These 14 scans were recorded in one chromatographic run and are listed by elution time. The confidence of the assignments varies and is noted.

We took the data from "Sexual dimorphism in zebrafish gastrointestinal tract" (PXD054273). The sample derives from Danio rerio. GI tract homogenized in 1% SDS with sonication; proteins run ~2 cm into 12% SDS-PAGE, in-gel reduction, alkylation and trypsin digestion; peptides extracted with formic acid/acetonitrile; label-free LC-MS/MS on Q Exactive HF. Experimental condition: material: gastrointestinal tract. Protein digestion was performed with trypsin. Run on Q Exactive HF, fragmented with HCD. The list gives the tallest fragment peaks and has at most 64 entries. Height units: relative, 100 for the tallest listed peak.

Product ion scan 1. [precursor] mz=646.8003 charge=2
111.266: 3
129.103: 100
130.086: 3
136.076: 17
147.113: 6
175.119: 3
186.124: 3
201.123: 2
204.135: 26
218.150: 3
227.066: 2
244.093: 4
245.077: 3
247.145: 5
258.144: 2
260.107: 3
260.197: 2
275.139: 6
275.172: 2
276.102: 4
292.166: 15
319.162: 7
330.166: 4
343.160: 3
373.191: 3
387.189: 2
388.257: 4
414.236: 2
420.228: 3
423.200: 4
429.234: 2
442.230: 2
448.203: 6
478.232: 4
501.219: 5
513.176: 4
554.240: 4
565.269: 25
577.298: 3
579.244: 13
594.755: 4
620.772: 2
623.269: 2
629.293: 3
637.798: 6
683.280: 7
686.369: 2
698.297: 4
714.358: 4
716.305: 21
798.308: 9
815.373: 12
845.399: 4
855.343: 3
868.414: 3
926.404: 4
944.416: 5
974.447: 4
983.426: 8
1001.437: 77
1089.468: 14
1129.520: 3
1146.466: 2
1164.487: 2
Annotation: y_1-18 129.103 | y_1-17 130.086 | imm Y 136.076 | y_1 147.113 | y_2-18 186.124 | y_2 204.135 | internal ED-18 227.066 | internal ED 245.077 | b_2-17 275.139 | b_2 292.166 | y_3 319.162 | internal KGEV 414.236 | b_7^2 423.200 | y_4 448.203 | b_4 478.232 | y_9^2 501.219 | internal HMED 513.176 | y_10^2 565.269 | b_5 577.298 | y_5 579.244 | precursor-18^2 637.798 | y_6-18 698.297 | b_6 714.358 | y_6 716.305 | y_7 815.373 | b_7 845.399 | y_8-18 926.404 | y_8 944.416 | b_8 974.447 | y_9-18 983.426 | y_9 1001.437 | b_9 1089.468
Peptide: YKGEVHMEDGK
Confidence: near certain
Modifications: none
Intensity explained: 80%
Neutral mass: 1291.586 Da
Order taken from the database: none

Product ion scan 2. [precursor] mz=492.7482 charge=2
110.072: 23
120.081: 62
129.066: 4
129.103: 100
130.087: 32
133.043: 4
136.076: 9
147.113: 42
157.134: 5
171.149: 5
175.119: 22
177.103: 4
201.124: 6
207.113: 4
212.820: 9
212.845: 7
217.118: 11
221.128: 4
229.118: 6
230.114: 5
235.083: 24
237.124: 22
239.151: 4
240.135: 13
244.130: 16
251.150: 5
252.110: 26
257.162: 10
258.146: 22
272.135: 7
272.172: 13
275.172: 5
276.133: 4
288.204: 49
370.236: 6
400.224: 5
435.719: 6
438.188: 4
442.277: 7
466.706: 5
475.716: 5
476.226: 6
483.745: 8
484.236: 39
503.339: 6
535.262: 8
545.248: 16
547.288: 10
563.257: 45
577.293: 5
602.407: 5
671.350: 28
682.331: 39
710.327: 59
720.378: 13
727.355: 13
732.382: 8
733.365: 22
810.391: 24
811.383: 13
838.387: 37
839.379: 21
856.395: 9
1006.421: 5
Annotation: imm F 120.081 | y_1-18 129.103 | y_1-17 130.087 | y_1 147.113 | y_2-18 257.162 | y_2-17 258.146 | b_2 272.135 | y_2 275.172 | b_4 476.226 | precursor-18^2 483.745 | precursor-17^2 484.236 | a_5 535.262 | b_5-18 545.248 | b_5 563.257 | a_6 682.331 | b_6 710.327 | a_7 810.391 | b_7 838.387
Peptide: RDFGSFQK
Confidence: near certain
Modifications: none
Intensity explained: 53%
Neutral mass: 983.482 Da
Order taken from the database: R1-D2, F3-G4

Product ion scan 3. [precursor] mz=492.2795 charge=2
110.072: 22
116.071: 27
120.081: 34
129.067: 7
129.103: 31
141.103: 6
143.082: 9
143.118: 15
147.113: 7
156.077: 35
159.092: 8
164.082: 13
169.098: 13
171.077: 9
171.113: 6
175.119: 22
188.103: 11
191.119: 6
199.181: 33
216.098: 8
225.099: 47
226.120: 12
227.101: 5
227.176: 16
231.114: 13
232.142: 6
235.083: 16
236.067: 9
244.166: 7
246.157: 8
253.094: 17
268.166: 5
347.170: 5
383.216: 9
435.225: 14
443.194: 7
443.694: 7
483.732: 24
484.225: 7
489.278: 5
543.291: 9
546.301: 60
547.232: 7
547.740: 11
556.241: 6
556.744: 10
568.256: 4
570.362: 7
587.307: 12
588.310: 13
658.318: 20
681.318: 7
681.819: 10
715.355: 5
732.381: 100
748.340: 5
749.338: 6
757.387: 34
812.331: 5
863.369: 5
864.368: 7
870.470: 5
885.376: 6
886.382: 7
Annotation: y_1-18 129.103 | y_1 147.113 | a_2 199.181 | b_2 227.176 | y_2 244.166 | y_5 543.291 | y_6 658.318 | y_7 757.387 | y_8 870.470
Peptide: LLVDANNPK
Confidence: very likely
Modifications: none
Intensity explained: 18%
Neutral mass: 982.544 Da
Order taken from the database: A5-N7

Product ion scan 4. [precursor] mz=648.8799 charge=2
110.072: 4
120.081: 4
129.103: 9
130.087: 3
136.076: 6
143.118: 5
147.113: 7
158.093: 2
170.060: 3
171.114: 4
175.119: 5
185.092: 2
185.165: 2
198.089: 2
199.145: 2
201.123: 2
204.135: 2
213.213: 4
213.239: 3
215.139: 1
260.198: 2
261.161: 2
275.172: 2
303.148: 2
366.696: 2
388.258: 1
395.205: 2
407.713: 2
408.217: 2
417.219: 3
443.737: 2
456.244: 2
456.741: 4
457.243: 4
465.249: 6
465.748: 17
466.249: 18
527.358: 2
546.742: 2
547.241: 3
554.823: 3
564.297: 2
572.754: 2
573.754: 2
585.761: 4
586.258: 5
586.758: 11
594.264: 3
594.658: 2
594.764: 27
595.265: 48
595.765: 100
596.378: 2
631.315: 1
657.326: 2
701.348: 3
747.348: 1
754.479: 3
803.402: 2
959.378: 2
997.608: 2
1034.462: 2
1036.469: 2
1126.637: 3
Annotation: y_1-18 129.103 | y_1-17 130.087 | a_2 143.118 | y_1 147.113 | b_2 171.114 | y_2 260.198 | y_5 527.358 | y_10-18^2 554.823 | b_6 657.326 | y_7 754.479 | y_9 997.608
Peptide: AVEDKNIGPLIK
Confidence: very likely
Modifications: none
Intensity explained: 11%
Neutral mass: 1295.745 Da
Order taken from the database: A1-V2, D4-K5, G8-L10

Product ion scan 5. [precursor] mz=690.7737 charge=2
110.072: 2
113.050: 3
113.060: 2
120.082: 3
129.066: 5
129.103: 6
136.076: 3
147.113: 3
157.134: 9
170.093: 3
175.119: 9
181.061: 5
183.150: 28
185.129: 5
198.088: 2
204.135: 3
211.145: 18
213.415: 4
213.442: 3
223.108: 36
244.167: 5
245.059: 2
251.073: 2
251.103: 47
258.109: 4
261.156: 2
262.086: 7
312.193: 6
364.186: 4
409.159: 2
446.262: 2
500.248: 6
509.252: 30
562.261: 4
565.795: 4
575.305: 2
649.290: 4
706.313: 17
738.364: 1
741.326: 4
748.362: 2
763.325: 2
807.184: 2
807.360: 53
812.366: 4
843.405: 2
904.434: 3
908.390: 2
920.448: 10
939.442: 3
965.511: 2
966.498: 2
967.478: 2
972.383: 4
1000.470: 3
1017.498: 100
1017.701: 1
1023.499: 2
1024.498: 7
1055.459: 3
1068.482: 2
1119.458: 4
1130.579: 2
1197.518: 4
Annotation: imm F 120.082 | y_1-18 129.103 | y_1 147.113 | b_2-64 198.088 | y_2 204.135 | b_2-17 245.059 | y_3 261.156 | b_2 262.086 | b_3 409.159 | y_7 741.326 | y_8-64 748.362 | y_8 812.366 | y_9-64 908.390 | y_9 972.383 | y_10-64 1055.459 | y_10 1119.458
Peptide: NM(+15.99)FC(+57.02)AGFM(+15.99)EGGK
Confidence: very likely
Modifications: oxidation on M2, carbamidomethylation on C4 and oxidation on M8
Intensity explained: 10%
Neutral mass: 1379.533 Da
Order taken from the database: N1-M2, G6-E9
Looks chimeric with: ALEESNYELEGK/2 at m/z 691.33, with b_2 185.129 | y_4 446.262 | y_5 575.305 | y_6 738.364 | y_8 939.442 | y_9 1068.482

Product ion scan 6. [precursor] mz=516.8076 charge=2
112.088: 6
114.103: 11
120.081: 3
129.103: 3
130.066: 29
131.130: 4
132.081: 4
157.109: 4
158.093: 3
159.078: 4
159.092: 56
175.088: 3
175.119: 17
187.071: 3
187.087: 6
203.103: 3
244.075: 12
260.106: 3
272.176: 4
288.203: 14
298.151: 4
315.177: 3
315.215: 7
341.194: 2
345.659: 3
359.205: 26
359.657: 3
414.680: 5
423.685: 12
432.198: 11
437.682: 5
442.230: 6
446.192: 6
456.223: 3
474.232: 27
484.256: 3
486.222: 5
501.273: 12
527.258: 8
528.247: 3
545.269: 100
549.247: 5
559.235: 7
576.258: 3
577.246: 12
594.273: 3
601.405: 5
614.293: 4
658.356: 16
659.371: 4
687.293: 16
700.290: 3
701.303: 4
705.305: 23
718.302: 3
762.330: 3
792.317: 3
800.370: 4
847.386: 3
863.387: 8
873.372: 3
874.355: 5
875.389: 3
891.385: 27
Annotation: imm R-17 112.088 | y_1-18 157.109 | y_1-17 158.093 | b_2 159.078 | y_1 175.119 | y_2 288.203 | y_5 601.405
Peptide: ASSSVLISIR
Confidence: likely
Neutral mass: 1031.601 Da

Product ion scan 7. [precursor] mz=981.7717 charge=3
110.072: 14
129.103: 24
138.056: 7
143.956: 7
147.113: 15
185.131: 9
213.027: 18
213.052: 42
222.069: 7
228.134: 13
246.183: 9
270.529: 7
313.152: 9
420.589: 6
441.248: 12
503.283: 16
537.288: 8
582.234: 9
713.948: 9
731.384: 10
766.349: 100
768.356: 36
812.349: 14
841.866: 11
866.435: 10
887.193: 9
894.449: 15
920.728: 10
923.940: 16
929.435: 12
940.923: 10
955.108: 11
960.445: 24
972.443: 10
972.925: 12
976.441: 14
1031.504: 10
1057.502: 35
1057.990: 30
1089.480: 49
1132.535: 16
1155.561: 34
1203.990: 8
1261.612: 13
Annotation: imm H 110.072 | y_1-18 129.103 | y_1 147.113 | b_2 185.131 | y_2 246.183 | y_4 503.283 | b_5 537.288 | y_6 731.384 | b_7 766.349 | b_14^2 841.866 | y_7 894.449 | precursor-64^3 960.445 | y_15^2 972.443 | y_8 1031.504 | y_17^2 1089.480 | y_10 1261.612
Peptide: LASQHNDPHM(+15.99)C(+57.02)DFIETHYLDEQVK
Confidence: very likely
Modifications: oxidation on M10 and carbamidomethylation on C11
Intensity explained: 44%
Neutral mass: 2942.293 Da
Order taken from the database: L1-A2, S3-H5, N6-D7, P8-H9, M10-I14, E15-T16, L19-D20, E21-Q22

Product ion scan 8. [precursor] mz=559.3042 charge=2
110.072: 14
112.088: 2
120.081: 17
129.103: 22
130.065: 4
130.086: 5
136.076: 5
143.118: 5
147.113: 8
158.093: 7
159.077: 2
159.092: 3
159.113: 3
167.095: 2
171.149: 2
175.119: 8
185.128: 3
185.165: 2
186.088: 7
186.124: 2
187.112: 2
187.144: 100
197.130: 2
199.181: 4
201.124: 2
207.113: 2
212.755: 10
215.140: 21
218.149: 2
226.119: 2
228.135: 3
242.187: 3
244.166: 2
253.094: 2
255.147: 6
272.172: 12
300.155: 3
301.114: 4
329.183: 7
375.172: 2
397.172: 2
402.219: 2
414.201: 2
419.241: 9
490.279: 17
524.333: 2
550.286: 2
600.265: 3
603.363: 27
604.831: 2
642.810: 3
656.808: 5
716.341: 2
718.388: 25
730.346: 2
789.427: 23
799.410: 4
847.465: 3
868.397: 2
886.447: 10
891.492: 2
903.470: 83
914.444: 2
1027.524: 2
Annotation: imm R-17 112.088 | imm F 120.081 | y_1-17 158.093 | y_1 175.119 | internal LA 185.128 | internal NA 186.088 | a_2 187.144 | b_2-18 197.130 | b_2 215.140 | internal LN 228.135 | y_2-17 255.147 | y_2 272.172 | internal ADL 300.155 | internal NAD 301.114 | b_3 329.183 | internal LNAD 414.201 | y_3 419.241 | y_4 490.279 | y_5 603.363 | y_6 718.388 | y_7 789.427 | y_8-17 886.447 | y_8 903.470
Peptide: TLNADLAFPR
Confidence: near certain
Modifications: none
Intensity explained: 73%
Neutral mass: 1116.594 Da
Order taken from the database: T1-L2

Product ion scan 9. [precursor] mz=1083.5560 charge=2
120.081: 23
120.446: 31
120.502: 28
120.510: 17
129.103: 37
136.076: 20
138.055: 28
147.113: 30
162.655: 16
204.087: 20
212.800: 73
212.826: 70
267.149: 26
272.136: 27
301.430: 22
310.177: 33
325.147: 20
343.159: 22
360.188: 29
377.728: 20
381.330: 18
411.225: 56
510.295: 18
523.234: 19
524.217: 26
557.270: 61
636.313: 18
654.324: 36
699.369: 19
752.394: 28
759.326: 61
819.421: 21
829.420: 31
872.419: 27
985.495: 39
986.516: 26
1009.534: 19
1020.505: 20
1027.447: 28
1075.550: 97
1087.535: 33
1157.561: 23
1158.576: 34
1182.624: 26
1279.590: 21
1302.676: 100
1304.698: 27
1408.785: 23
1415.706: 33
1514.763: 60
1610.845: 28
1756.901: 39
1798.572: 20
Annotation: y_1-18 129.103 | imm Y 136.076 | y_1 147.113 | b_2 272.136 | y_2 310.177 | y_3 411.225 | y_4 510.295 | b_5 557.270 | y_6 752.394 | b_7 759.326 | b_8 872.419 | b_9 985.495 | y_9 1009.534
Peptide: RDGIDSDIITAGTVNQVTYK
Confidence: near certain
Modifications: none
Intensity explained: 26%
Neutral mass: 2165.097 Da
Order taken from the database: R1-D2, G3-D5, S6-D7, T10-A11, G12-V14, N15-Q16

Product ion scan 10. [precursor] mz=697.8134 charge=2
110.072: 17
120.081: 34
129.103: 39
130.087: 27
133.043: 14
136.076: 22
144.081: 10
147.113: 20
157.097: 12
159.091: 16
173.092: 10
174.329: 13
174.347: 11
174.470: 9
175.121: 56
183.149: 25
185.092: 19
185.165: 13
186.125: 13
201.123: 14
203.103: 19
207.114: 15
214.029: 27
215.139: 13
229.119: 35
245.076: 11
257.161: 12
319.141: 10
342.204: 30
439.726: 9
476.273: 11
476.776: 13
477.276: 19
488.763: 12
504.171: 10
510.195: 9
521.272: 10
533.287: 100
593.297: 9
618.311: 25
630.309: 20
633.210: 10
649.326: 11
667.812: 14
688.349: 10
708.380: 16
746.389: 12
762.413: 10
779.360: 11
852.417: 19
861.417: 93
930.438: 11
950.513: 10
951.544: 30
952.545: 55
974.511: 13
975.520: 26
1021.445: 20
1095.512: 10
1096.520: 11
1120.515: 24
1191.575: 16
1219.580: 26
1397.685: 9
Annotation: y_1-18 129.103 | y_1-17 130.087 | imm Y 136.076 | y_1 147.113 | imm W 159.091 | b_5 504.171 | y_4 521.272 | b_6 633.210 | y_5 649.326 | y_6 762.413 | y_10 1120.515
Peptide: (-17.03)-QYGGDEIQTSWK
Confidence: very likely
Modifications: cyclisation to pyroglutamate on the N-terminus
Intensity explained: 16%
Neutral mass: 1393.612 Da
Order taken from the database: Q1-Y2, G3-D5, T9-W11

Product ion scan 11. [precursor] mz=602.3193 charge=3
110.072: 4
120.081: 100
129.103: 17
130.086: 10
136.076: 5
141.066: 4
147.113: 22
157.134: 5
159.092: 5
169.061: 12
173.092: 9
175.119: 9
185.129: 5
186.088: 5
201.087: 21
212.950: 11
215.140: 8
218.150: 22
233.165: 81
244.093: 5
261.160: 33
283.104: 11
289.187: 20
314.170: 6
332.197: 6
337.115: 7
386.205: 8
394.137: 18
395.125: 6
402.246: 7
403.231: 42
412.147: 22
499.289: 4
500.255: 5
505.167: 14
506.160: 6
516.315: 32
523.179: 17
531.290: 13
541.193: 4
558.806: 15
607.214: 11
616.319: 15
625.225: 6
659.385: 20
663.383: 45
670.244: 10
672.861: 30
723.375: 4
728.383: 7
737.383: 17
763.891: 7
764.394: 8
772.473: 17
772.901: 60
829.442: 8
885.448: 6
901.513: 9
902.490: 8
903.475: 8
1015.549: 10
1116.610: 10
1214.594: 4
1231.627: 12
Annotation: imm F 120.081 | internal LA-28 157.134 | internal AE-28 173.092 | y_1 175.119 | internal LA 185.129 | internal AE 201.087 | a_2 233.165 | internal NE 244.093 | b_2 261.160 | internal LAE 314.170 | b_3 332.197 | y_3 402.246 | y_4 531.290 | y_9^2 558.806 | y_10^2 616.319 | y_5 659.385 | y_11^2 672.861 | y_12-18^2 728.383 | y_12^2 737.383 | y_13-18^2 763.891 | y_13-17^2 764.394 | y_6 772.473 | y_13^2 772.901 | y_14^2 829.442 | y_7 901.513 | y_8 1015.549 | y_9 1116.610 | y_10-17 1214.594 | y_10 1231.627
Peptide: FLAELDTNEIKENLR
Confidence: near certain
Modifications: none
Intensity explained: 56%
Neutral mass: 1803.936 Da
Order taken from the database: N13-L14

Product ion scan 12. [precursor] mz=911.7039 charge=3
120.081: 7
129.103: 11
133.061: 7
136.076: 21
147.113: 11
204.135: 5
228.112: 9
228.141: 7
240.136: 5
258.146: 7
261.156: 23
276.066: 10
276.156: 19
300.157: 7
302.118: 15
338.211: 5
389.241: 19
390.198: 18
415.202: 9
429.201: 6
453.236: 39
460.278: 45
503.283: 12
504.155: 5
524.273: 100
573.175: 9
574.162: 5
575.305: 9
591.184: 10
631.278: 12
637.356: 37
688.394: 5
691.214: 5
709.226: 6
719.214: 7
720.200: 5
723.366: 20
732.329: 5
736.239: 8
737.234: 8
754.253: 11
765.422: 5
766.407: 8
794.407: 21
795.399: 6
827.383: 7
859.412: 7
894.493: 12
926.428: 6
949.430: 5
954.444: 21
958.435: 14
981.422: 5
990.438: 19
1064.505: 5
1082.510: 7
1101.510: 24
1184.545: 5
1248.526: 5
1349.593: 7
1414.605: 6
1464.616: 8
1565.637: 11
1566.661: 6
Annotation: imm F 120.081 | y_1-18 129.103 | imm Y 136.076 | y_1 147.113 | y_2 204.135 | y_3 261.156 | b_2 276.066 | internal LEG 300.157 | internal PGM(+15.99) 302.118 | y_4 390.198 | internal PGM(+15.99)I 415.202 | y_5 503.283 | b_4 504.155 | b_5-18 573.175 | b_5-17 574.162 | b_5 591.184 | internal PGM(+15.99)ITD 631.278 | y_7 723.366 | b_6-18 736.239 | b_6 754.253 | y_8 794.407 | y_9 954.444 | y_18-64^2 958.435 | y_18-18^2 981.422 | y_18^2 990.438 | y_10 1101.510 | y_11-64 1184.545 | y_11 1248.526 | y_12 1349.593 | y_13 1464.616 | y_14 1565.637
Peptide: DC(+57.02)NNSYPGM(+15.99)ITDTM(+15.99)FC(+57.02)AGYLEGGK
Confidence: near certain
Modifications: carbamidomethylation on C2, oxidation on M9, oxidation on M14 and carbamidomethylation on C16
Intensity explained: 46%
Neutral mass: 2732.090 Da
Order taken from the database: D1-C2, P7-I10, G18-Y19

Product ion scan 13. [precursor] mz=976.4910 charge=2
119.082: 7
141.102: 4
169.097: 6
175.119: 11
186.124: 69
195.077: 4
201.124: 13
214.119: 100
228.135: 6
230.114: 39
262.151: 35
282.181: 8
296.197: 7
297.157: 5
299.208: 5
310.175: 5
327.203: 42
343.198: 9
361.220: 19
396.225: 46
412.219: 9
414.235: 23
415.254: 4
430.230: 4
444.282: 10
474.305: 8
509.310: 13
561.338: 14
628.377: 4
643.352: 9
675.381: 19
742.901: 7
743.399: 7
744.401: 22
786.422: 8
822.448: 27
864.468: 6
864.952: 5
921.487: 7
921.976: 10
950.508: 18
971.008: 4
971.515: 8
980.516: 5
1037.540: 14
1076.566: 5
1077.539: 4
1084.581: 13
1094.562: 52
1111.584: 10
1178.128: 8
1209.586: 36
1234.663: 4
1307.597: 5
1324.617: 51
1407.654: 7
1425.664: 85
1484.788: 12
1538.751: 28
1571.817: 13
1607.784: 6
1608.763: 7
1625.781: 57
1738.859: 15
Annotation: y_1 175.119 | a_2 186.124 | internal LS 201.124 | b_2 214.119 | y_2 262.151 | a_3 299.208 | b_3-17 310.175 | b_3 327.203 | y_3 361.220 | b_4-18 396.225 | b_4 414.235 | internal LSLT 415.254 | y_4 474.305 | b_5-18 509.310 | y_5 561.338 | y_6 675.381 | b_7 743.399 | y_7 822.448 | y_8 950.508 | y_9 1037.540 | y_10-17 1077.539 | y_10 1094.562 | y_11 1209.586 | y_12-17 1307.597 | y_12 1324.617 | y_13-18 1407.654 | y_13 1425.664 | y_14 1538.751 | y_15-18 1607.784 | y_15-17 1608.763 | y_15 1625.781 | y_16 1738.859
Peptide: NVLSLTDDGSQFNSLVSR
Confidence: near certain
Modifications: none
Intensity explained: 75%
Neutral mass: 1950.967 Da
Order taken from the database: N1-V2

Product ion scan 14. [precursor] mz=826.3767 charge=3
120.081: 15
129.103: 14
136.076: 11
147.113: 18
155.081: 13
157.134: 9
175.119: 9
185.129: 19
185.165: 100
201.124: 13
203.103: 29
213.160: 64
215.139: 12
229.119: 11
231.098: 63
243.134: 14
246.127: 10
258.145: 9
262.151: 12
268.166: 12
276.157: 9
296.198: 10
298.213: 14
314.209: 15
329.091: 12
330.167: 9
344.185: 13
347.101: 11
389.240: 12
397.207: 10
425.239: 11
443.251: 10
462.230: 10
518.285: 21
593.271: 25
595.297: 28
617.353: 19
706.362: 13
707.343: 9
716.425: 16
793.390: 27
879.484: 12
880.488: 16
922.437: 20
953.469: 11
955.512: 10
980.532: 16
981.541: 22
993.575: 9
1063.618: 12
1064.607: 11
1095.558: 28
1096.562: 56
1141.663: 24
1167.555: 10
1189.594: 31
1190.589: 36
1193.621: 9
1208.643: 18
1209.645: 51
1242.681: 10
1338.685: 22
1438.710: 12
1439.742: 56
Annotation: y_1 175.119 | a_2 201.124 | b_2 229.119 | y_2 262.151 | y_4 462.230 | y_5 593.271 | y_11^2 595.297 | y_6 706.362 | y_7 793.390 | y_8 922.437 | y_11 1189.594 | y_11 isotope 1190.589
Peptide: IDDPTDC(+57.02)QTLEPGLESIMAESR
Confidence: very likely
Modifications: carbamidomethylation on C7
Intensity explained: 19%
Neutral mass: 2476.108 Da
Order taken from the database: I1-D2, D3-E11, P12-L14, A19-E20
Looks chimeric with: LVTELDTYVVEIEK/2 at m/z 825.94, with y_1 147.113 | b_2 213.160 | y_2 276.157 | b_3 314.209 | y_3 389.240 | b_4 443.251 | y_4 518.285 | y_5 617.353 | y_6 716.425 | y_7 879.484 | y_8 980.532 | y_9 1095.558 | y_10 1208.643